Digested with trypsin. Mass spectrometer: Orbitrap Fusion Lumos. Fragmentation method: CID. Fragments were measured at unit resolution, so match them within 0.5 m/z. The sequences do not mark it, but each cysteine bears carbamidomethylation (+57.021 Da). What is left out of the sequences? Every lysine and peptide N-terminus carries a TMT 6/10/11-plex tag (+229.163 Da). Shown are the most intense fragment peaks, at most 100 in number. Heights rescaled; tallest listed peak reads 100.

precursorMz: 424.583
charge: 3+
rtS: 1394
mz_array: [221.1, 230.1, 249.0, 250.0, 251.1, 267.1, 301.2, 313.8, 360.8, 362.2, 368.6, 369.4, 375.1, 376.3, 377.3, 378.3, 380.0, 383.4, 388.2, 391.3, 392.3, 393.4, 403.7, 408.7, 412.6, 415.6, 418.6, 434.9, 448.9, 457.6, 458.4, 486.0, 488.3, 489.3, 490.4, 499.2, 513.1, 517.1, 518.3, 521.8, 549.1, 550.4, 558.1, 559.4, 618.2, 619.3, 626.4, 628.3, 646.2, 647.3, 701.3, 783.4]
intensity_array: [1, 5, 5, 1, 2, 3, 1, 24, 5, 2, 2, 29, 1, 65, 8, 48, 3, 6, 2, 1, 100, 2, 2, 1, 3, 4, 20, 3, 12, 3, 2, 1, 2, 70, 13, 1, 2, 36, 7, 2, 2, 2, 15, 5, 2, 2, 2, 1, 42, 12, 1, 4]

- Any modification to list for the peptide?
  Nope.

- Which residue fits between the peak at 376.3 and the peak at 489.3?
  Spacing 113.0 -> leucine or isoleucine (L/I), residue mass 113.1.

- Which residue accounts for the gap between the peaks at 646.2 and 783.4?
  Delta = 137.2; match: histidine (H) (residue mass 137.1).

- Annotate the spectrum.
  376.3 → y1 +K
489.3 → y2 +L
626.4 → y3 +H
313.8 → y3^2
378.3 → y4^2 +E
517.1 → b3 +ASE
646.2 → b4 +E
783.4 → b5 +H
392.3 → b5^2
448.9 → b6^2 +L
369.4 → y4-H2O^2
383.4 → b5-H2O^2
418.6 → precursor-H2O^3
377.3 → y1 13C
490.4 → y2 13C
518.3 → b3 13C
647.3 → b4 13C

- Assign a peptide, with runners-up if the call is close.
  ASEEHLK
Estimated confidence: 0.90
Other candidates: none

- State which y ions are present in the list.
  y1, y2, y3 and y4.

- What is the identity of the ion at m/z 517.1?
  Peak m/z 517.1 -> b3: the first 3 residues (ASE), charge 1+.